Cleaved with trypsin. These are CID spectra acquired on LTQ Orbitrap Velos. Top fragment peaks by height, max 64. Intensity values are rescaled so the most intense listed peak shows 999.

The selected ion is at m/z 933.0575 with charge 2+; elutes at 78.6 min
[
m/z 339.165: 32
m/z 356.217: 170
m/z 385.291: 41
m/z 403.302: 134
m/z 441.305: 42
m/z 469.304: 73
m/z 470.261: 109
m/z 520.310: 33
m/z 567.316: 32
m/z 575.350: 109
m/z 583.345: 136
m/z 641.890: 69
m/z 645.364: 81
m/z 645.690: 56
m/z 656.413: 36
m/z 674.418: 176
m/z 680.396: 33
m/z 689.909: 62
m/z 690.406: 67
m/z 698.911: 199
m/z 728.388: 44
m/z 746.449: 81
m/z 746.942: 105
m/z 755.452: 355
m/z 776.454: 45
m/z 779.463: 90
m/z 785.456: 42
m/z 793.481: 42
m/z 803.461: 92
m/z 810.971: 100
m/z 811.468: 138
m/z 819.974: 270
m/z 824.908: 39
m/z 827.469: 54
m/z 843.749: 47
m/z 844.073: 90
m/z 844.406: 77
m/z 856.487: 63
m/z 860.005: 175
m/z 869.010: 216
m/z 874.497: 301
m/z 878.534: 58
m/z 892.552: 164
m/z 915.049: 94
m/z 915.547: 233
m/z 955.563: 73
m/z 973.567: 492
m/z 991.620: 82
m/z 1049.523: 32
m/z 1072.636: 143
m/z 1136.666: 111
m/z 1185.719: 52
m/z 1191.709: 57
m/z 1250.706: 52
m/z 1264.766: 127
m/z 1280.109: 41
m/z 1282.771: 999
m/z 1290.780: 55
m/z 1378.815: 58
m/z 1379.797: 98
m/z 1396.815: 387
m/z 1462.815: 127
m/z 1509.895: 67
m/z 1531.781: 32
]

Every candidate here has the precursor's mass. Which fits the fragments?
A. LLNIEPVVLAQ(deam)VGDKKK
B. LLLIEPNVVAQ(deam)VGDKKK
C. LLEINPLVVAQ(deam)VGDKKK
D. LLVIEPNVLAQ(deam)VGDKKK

Pick C, LLEINPLVVAQ(deam)VGDKKK.

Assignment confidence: high
Peaks accounted for: 403.302: y(3), 575.350: y(5), 674.418: y(6), 803.461: y(7), 874.497: y(8), 973.567: y(9), 1072.636: y(10), 1185.719: y(11), 1282.771: y(12), 641.890: y(12)++, 1396.815: y(13), 698.911: y(13)++, 1509.895: y(14), 755.452: y(14)++, 819.974: y(15)++, 356.217: b(3), 469.304: b(4), 583.345: b(5), 680.396: b(6), 793.481: b(7), 892.552: b(8), 991.620: b(9), 1462.815: b(14), 860.005: b(16)++, 385.291: y(3)-H2O, 656.413: y(6)-H2O, 785.456: y(7)-H2O, 856.487: y(8)-H2O, 955.563: y(9)-H2O, 1264.766: y(12)-H2O, 1378.815: y(13)-H2O, 1379.797: y(13)-NH3, 689.909: y(13)-H2O++, 746.449: y(14)-H2O++, 746.942: y(14)-NH3++, 810.971: y(15)-H2O++, 811.468: y(15)-NH3++, 776.454: b(7)-NH3, 441.305: a(4), 470.261: int LEIN, 690.406: y(13)-H2O++ isotope